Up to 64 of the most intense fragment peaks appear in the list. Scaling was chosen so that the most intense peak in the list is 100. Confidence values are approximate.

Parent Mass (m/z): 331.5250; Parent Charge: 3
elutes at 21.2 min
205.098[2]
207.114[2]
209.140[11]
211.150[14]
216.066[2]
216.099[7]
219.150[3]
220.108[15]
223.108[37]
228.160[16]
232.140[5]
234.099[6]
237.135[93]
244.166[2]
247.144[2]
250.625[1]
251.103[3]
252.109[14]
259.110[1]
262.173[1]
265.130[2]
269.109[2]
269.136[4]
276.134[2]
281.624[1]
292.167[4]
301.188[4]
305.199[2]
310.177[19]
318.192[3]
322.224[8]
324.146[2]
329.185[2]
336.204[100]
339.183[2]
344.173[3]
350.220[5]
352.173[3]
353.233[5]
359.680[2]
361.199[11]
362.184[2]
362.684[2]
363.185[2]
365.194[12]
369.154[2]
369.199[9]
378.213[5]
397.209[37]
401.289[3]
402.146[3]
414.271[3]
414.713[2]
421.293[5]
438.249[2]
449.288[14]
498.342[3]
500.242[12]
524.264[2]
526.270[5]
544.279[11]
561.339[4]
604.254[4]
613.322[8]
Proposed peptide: VHVIFSYK
Confidence: 0.99
Could also be: -
Monoisotopic mass: 991.5491 Da
Explained intensity: 61%
Backbone bonds with an ion: 5 of 7
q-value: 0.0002
Measured neutral mass: 991.553 Da
Ions assigned: 336.204 -> b(3), 237.135 -> b(2), 397.209 -> y(3), 223.108 -> internal SY-CO, 310.177 -> y(2), 449.288 -> b(4), 544.279 -> y(4), 209.140 -> a(2), 421.293 -> a(4), 350.220 -> internal HVI, 526.270 -> y(4)-H2O, 292.167 -> y(2)-H2O, 318.192 -> b(3)-H2O, 251.103 -> internal SY, 329.185 -> y(5)++

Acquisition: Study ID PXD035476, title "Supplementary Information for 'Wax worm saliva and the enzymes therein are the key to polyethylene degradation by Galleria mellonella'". The sample was prepared from Galleria mellonella. Recorded for this sample: material: saliva; time: larva; medium: beeswax. Protease used: trypsin. The data come from Q Exactive HF.